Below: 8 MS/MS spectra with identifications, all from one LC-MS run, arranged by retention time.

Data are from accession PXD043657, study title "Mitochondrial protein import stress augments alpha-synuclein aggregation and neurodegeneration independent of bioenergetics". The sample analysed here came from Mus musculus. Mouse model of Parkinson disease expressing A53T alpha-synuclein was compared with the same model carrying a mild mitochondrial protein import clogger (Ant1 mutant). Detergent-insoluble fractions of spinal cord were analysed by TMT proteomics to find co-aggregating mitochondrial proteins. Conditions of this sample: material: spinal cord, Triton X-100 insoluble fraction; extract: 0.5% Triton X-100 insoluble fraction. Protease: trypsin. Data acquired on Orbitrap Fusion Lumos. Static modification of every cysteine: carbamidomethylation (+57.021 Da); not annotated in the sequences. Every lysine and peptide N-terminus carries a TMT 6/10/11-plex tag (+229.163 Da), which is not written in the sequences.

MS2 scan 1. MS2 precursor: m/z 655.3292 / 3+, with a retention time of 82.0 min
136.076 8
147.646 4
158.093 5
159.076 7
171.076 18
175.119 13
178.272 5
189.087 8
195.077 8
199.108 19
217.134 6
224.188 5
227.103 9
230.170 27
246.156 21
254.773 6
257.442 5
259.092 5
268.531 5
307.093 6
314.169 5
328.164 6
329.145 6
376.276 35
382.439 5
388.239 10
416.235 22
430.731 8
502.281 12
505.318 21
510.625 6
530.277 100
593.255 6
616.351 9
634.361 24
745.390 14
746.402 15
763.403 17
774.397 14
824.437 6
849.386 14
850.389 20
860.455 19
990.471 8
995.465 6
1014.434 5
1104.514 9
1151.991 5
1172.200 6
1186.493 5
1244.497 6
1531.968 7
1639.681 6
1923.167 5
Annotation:
m/z 376.276: y1
m/z 505.318: y2
m/z 634.361: y3
m/z 763.403: y4
m/z 860.455: y5
m/z 430.731: y5^2
m/z 416.235: b2
m/z 530.277: b3
m/z 774.397: b5
m/z 990.471: b7
m/z 1104.514: b8
m/z 616.351: y3-H2O
m/z 745.390: y4-H2O
m/z 388.239: a2
m/z 502.281: a3
m/z 746.402: a5
m/z 199.108: internal-PE-CO
m/z 227.103: internal-PE
m/z 259.092: internal-EE
m/z 230.170: whole tag
Likeliest peptide: GENPFTDNPEEEK
P(correct): 99%
Chemical formula: C79[13C]8H132N18[15N]2O31
Monoisotopic mass: 1962.9576 Da
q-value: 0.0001

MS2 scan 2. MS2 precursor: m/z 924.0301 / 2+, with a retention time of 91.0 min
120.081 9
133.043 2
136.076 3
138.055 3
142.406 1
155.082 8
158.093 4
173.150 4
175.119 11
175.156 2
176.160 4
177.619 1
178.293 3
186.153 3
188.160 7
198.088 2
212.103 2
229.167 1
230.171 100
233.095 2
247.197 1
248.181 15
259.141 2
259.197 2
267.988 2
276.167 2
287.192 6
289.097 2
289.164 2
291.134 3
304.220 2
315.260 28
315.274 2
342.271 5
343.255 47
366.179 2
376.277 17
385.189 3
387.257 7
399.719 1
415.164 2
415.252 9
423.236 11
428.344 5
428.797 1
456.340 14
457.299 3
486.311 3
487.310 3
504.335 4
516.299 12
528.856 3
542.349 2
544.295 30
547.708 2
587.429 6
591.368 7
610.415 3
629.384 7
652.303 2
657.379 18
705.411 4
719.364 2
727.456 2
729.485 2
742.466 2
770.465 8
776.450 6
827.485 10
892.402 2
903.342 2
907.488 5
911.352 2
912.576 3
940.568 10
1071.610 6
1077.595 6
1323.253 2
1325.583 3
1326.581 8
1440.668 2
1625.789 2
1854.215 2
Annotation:
m/z 376.277: y1
m/z 504.335: y2
m/z 591.368: y3
m/z 705.411: y4
m/z 776.450: y5
m/z 907.488: y6
m/z 1077.595: y8
m/z 287.192: b1
m/z 415.252: b2
m/z 544.295: b3
m/z 657.379: b4
m/z 770.465: b5
m/z 827.485: b6
m/z 940.568: b7
m/z 1071.610: b8
m/z 487.310: y2-NH3
m/z 259.197: a1
m/z 387.257: a2
m/z 516.299: a3
m/z 629.384: a4
m/z 742.466: a5
m/z 912.576: a7
m/z 230.171: whole tag
Likeliest peptide: GQELIGLMANSQK
P(correct): 99%
Chemical formula: C74[13C]8H141N19[15N]2O24S
Monoisotopic mass: 1846.0388 Da
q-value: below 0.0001

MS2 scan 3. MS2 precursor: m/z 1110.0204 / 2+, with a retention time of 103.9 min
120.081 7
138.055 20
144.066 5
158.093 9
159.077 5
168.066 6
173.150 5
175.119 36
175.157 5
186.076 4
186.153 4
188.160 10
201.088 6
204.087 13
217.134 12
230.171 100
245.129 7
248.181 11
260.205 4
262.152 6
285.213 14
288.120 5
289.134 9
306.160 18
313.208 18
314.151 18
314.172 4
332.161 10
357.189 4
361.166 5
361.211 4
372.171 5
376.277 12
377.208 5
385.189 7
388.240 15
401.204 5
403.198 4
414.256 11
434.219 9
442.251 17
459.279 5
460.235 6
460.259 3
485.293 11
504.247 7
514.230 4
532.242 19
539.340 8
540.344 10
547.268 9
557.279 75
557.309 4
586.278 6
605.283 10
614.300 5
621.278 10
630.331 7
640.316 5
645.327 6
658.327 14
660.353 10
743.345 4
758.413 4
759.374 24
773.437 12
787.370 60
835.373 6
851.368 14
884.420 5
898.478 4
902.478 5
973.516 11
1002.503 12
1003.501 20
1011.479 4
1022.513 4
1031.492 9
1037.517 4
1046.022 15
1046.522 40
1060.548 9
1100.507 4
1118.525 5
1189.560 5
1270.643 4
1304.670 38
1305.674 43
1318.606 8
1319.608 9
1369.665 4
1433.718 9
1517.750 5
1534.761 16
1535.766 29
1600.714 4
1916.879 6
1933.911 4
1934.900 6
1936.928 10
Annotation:
m/z 175.119: y1
m/z 306.160: y2
m/z 1037.517: y9
m/z 377.208: b1
m/z 621.278: b3
m/z 851.368: b5
m/z 158.093: y1-NH3
m/z 289.134: y2-NH3
m/z 460.235: y4-CH4SO
m/z 547.268: y5-CH4SO
m/z 660.353: y6-CH4SO
m/z 773.437: y7-CH4SO
m/z 902.478: y8-CH4SO
m/z 973.516: y9-CH4SO
m/z 1060.548: y10-CH4SO
m/z 1304.670: y12-CH4SO
m/z 1433.718: y13-CH4SO
m/z 1534.761: y14-CH4SO
m/z 442.251: b2-CH4SO
m/z 557.279: b3-CH4SO
m/z 658.327: b4-CH4SO
m/z 787.370: b5-CH4SO
m/z 884.420: b6-CH4SO
m/z 1031.492: b7-CH4SO
m/z 1118.525: b8-CH4SO
m/z 1189.560: b9-CH4SO
m/z 1318.606: b10-CH4SO
m/z 120.081: F immonium
m/z 230.171: whole tag
m/z 1305.674: y12-CH4SO 13C
m/z 1319.608: b10-CH4SO 13C
m/z 1535.766: y14-CH4SO 13C
Likeliest peptide: M[+15.9949]EDTEPFSAELLSAM[+15.9949]MR
P(correct): 90%
Chemical formula: C90[13C]4H152N21[15N]O33S3
Monoisotopic mass: 2218.0159 Da
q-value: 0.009

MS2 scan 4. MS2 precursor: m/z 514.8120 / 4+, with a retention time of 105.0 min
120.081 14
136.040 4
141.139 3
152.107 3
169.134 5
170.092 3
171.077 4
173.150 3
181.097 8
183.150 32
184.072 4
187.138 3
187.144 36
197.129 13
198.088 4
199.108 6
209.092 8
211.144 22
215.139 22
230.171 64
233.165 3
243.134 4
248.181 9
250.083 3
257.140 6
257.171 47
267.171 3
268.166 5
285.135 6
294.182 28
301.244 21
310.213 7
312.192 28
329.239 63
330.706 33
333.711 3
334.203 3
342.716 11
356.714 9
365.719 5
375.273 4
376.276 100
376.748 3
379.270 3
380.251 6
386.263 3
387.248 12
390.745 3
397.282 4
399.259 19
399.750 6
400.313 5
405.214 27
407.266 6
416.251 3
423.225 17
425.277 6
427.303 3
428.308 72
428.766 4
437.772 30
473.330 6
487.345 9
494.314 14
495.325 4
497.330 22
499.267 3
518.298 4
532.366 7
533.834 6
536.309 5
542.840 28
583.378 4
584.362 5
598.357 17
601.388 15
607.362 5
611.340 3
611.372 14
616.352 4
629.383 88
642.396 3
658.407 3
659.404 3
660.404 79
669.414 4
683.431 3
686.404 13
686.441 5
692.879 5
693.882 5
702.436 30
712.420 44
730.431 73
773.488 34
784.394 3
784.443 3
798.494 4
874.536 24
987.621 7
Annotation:
m/z 376.276: y1
m/z 257.171: y2^2
m/z 660.404: y3
m/z 330.706: y3^2
m/z 773.488: y4
m/z 387.248: y4^2
m/z 874.536: y5
m/z 437.772: y5^2
m/z 987.621: y6
m/z 494.314: y6^2
m/z 542.840: y7^2
m/z 607.362: y8^2
m/z 329.239: b1
m/z 428.308: b2
m/z 629.383: b4
m/z 730.431: b5
m/z 495.325: y2-H2O
m/z 642.396: y3-H2O
m/z 428.766: y5-H2O^2
m/z 533.834: y7-H2O^2
m/z 598.357: y8-H2O^2
m/z 497.330: b3-H2O
m/z 611.372: b4-H2O
m/z 712.420: b5-H2O
m/z 301.244: a1
m/z 400.313: a2
m/z 487.345: a3
m/z 601.388: a4
m/z 702.436: a5
m/z 183.150: internal-PL-CO
m/z 187.144: internal-TI-CO
m/z 197.129: internal-TI-H2O
m/z 211.144: internal-PL
m/z 215.139: internal-TI
m/z 243.134: internal-IE
m/z 257.140: internal-FH-CO
m/z 285.135: internal-FH
m/z 294.182: internal-PLT-H2O
m/z 312.192: internal-PLT
m/z 425.277: internal-PLTL
m/z 499.267: internal-TLFH
m/z 120.081: F immonium
m/z 230.171: whole tag
Likeliest peptide: VVSNTIEPLTLFHK
P(correct): 99%
Chemical formula: C90[13C]8H160N20[15N]2O25
Monoisotopic mass: 2055.2134 Da
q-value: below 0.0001

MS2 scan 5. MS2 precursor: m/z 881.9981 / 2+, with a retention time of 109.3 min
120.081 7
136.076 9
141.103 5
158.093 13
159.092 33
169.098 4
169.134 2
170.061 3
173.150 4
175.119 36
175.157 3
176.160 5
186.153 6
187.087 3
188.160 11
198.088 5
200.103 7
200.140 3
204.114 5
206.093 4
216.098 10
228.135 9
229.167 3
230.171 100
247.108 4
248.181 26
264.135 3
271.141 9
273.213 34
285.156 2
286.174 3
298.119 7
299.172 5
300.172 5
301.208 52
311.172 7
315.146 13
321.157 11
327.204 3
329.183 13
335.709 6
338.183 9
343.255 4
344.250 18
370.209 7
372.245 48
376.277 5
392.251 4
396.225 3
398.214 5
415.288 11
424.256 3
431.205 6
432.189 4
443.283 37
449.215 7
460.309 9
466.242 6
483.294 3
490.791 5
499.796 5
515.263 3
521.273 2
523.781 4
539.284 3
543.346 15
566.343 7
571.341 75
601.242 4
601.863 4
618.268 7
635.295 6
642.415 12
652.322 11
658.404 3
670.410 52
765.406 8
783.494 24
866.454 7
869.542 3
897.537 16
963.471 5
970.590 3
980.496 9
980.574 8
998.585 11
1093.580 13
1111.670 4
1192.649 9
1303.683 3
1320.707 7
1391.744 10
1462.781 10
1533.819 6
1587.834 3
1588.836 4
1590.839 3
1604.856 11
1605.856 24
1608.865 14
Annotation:
m/z 175.119: y1
m/z 338.183: y2
m/z 466.242: y3
m/z 652.322: y4
m/z 765.406: y5
m/z 866.454: y6
m/z 980.496: y7
m/z 1093.580: y8
m/z 1192.649: y9
m/z 1320.707: y10
m/z 1391.744: y11
m/z 1462.781: y12
m/z 301.208: b1
m/z 372.245: b2
m/z 443.283: b3
m/z 571.341: b4
m/z 670.410: b5
m/z 783.494: b6
m/z 897.537: b7
m/z 998.585: b8
m/z 1111.670: b9
m/z 158.093: y1-NH3
m/z 321.157: y2-NH3
m/z 449.215: y3-NH3
m/z 635.295: y4-NH3
m/z 963.471: y7-NH3
m/z 1303.683: y10-NH3
m/z 980.574: b8-H2O
m/z 273.213: a1
m/z 344.250: a2
m/z 415.288: a3
m/z 543.346: a4
m/z 642.415: a5
m/z 869.542: a7
m/z 970.590: a8
m/z 198.088: internal-NT-H2O
m/z 200.103: internal-AQ
m/z 200.140: internal-QV-CO
m/z 216.098: internal-NT
m/z 228.135: internal-QV
m/z 271.141: internal-AAQ
m/z 299.172: internal-AQV
m/z 300.172: internal-LW
m/z 311.172: internal-LNT-H2O
m/z 315.146: internal-WQ
m/z 327.204: internal-VLN
m/z 329.183: internal-LNT
m/z 370.209: internal-AAQV
m/z 515.263: internal-NTLW
m/z 136.076: Y immonium
m/z 159.092: W immonium
m/z 230.171: whole tag
Likeliest peptide: AAAQVLNTLWQYR
P(correct): 99%
Chemical formula: C78[13C]4H128N21[15N]O21
Monoisotopic mass: 1761.9729 Da
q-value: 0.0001

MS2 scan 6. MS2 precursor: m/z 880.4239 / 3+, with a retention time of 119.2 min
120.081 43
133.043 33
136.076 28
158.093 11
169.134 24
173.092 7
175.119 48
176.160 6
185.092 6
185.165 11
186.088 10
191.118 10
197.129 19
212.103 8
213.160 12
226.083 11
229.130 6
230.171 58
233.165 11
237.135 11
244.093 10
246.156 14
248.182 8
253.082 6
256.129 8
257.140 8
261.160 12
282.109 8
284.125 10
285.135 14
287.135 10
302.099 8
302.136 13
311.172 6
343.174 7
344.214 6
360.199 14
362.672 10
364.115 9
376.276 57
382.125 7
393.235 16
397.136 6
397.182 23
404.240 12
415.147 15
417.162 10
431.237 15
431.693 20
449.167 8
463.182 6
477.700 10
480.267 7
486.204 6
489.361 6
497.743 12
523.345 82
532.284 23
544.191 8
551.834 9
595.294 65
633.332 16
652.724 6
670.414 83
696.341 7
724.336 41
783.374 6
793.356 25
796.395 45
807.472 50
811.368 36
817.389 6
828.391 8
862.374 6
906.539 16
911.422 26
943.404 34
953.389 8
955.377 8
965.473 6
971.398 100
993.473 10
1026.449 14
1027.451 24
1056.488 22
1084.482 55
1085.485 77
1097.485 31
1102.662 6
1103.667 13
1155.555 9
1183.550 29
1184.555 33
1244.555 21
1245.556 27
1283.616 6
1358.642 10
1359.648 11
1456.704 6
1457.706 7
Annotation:
m/z 175.119: y1
m/z 246.156: y2
m/z 360.199: y3
m/z 431.237: y4
m/z 532.284: y5
m/z 633.332: y6
m/z 796.395: y7
m/z 911.422: y8
m/z 1026.449: y9
m/z 1097.485: y10
m/z 1244.555: y11
m/z 1456.704: y13
m/z 393.235: b1
m/z 480.267: b2
m/z 595.294: b3
m/z 724.336: b4
m/z 811.368: b5
m/z 971.398: b6
m/z 1084.482: b7
m/z 1183.550: b8
m/z 158.093: y1-NH3
m/z 229.130: y2-NH3
m/z 343.174: y3-NH3
m/z 793.356: b5-H2O
m/z 953.389: b6-H2O
m/z 696.341: a4
m/z 783.374: a5
m/z 943.404: a6
m/z 1056.488: a7
m/z 1155.555: a8
m/z 287.135: internal-TAN
m/z 302.099: internal-ADD
m/z 449.167: internal-FADD
m/z 120.081: F immonium
m/z 133.043: C(cam) immonium
m/z 136.076: Y immonium
m/z 230.171: whole tag
m/z 1184.555: b8 13C
m/z 1245.556: y11 13C
m/z 1457.706: y13 13C
Likeliest peptide: YSDESCLVVLFADDYTTANAR
P(correct): 99%
Chemical formula: C112[13C]4H176N27[15N]O40S
Monoisotopic mass: 2638.2424 Da
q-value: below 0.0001

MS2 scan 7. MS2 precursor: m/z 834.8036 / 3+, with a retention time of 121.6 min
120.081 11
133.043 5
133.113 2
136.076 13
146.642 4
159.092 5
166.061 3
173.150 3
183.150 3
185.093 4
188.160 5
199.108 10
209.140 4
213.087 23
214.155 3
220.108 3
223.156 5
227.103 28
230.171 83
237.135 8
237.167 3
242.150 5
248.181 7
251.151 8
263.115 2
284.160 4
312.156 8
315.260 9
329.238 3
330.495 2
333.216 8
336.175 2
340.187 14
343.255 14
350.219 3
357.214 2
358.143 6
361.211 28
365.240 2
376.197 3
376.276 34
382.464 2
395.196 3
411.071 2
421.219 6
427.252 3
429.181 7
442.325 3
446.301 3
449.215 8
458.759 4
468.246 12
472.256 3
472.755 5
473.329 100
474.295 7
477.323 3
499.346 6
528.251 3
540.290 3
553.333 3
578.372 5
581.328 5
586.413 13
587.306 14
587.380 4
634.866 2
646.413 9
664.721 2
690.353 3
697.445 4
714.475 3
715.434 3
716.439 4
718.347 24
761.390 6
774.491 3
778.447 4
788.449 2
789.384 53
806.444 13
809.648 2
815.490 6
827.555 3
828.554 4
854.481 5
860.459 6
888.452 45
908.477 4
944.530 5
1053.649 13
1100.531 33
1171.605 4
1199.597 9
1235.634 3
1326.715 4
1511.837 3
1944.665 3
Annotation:
m/z 376.276: y1
m/z 473.329: y2
m/z 237.167: y2^2
m/z 586.413: y3
m/z 714.475: y4
m/z 827.555: y5
m/z 1053.649: y7
m/z 361.211: b1
m/z 587.306: b3
m/z 718.347: b4
m/z 789.384: b5
m/z 888.452: b6
m/z 1100.531: b8
m/z 1199.597: b9
m/z 697.445: y4-NH3
m/z 333.216: a1
m/z 690.353: a4
m/z 761.390: a5
m/z 860.459: a6
m/z 1171.605: a9
m/z 185.093: internal-PD-CO
m/z 199.108: internal-PE-CO
m/z 209.140: internal-VH-CO
m/z 213.087: internal-PD
m/z 214.155: internal-LQ-CO
m/z 223.156: internal-HL-CO
m/z 227.103: internal-PE
m/z 237.135: internal-VH
m/z 242.150: internal-LQ
m/z 251.151: internal-HL
m/z 312.156: internal-VPD
m/z 340.187: internal-LPE
m/z 350.219: internal-VHL
m/z 358.143: internal-PEM
m/z 429.181: internal-PEMA
m/z 449.215: internal-PDVH
m/z 468.246: internal-PELQ
m/z 528.251: internal-PEMAV
m/z 581.328: internal-PELQL
m/z 230.171: whole tag
Likeliest peptide: MPEMAVPDVHLPELQLPK
P(correct): 99%
Chemical formula: C108[13C]8H190N24[15N]2O30S2
Monoisotopic mass: 2501.3792 Da
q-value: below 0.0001

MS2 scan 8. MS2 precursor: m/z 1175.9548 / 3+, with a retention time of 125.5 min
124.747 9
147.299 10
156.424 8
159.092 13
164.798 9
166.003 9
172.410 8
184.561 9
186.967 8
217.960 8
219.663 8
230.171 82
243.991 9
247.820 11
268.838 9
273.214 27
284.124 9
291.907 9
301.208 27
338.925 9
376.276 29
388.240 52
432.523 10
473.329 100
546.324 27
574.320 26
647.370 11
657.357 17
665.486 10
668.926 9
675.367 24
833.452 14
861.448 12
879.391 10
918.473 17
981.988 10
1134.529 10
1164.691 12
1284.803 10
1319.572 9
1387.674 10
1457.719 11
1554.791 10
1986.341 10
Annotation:
m/z 376.276: y1
m/z 473.329: y2
m/z 301.208: b1
m/z 388.240: b2
m/z 574.320: b3
m/z 675.367: b4
m/z 861.448: b5
m/z 918.473: b6
m/z 657.357: b4-H2O
m/z 273.214: a1
m/z 546.324: a3
m/z 647.370: a4
m/z 833.452: a5
m/z 284.124: internal-GPE
m/z 159.092: W immonium
m/z 230.171: whole tag
Likeliest peptide: ASWTWGPEGQGAILLVNCDRDTPWLPK
P(correct): 90%
Chemical formula: C155[13C]8H247N39[15N]2O44S
Monoisotopic mass: 3524.8280 Da
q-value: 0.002